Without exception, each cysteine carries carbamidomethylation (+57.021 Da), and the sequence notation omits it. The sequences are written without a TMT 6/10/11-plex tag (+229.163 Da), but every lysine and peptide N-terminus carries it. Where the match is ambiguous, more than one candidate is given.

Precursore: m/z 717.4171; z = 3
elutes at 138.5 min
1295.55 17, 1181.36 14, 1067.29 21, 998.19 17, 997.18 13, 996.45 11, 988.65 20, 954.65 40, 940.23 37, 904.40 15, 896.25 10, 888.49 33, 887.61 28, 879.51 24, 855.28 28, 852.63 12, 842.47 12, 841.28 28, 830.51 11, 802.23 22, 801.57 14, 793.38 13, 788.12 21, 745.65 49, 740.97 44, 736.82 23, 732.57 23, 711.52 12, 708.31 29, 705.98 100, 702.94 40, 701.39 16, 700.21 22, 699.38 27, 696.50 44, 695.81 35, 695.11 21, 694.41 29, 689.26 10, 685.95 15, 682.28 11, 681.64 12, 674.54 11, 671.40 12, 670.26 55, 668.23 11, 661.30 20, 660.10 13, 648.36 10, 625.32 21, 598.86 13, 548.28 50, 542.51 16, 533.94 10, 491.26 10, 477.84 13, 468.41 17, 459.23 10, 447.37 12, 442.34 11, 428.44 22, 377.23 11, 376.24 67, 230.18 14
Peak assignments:
| m/z | ion |
|---|---|
| 376.24 | y1 |
| 670.26 | b4 |
| 548.28 | y3 |
| 745.65 | b12(2+) |
| 740.97 | y12(2+) |
| 954.65 | b7 |
| 841.28 | b6 |
| 855.28 | y6 |
| 802.23 | b13(2+) |
| 661.30 | y4 |
| 1295.55 | b10 |
| 542.51 | y8(2+) |
| 904.40 | y15(2+) |
| 1181.36 | b9 |
| 598.86 | y9(2+) |
| 711.52 | prec-18(3+) |
| 671.40 | b4 13C |
| 842.47 | b6 13C |
| 442.34 | b2 |
| 830.51 | b14(2+) |
| 377.23 | y1 13C |
| 491.26 | y2 |
| 648.36 | b10(2+) |
Candidate: LVLDGNLLNNHGLGDK
Posterior probability: 99%
Error: +1.6 ppm; Backbone bonds with an ion: 12 of 15; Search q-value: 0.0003; Species: Homo sapiens; Measured neutral mass: 2149.229 Da; Stretches of unproven order: L3-D4, G5-N6, H11-G12

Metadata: The sample originates from Homo sapiens. Cells and islets lysed, FASP digestion, TMT 11-plex labelling, offline basic pH reversed-phase fractionation into 12 fractions; nanoLC (Accucore C18, 2.5 h gradient) on Orbitrap Fusion with multi-notch SPS-MS3 quantification. The sample: run type: fraction series; material: hiPSC-derived pancreatic endocrine cells and adult pancreatic islets (mixed in TMT pool); extract: basic pH reversed-phase peptide fraction. Protease: trypsin. Instrument and fragmentation method: Orbitrap Fusion, CID. MS2 resolution: low (0.5 m/z tolerance).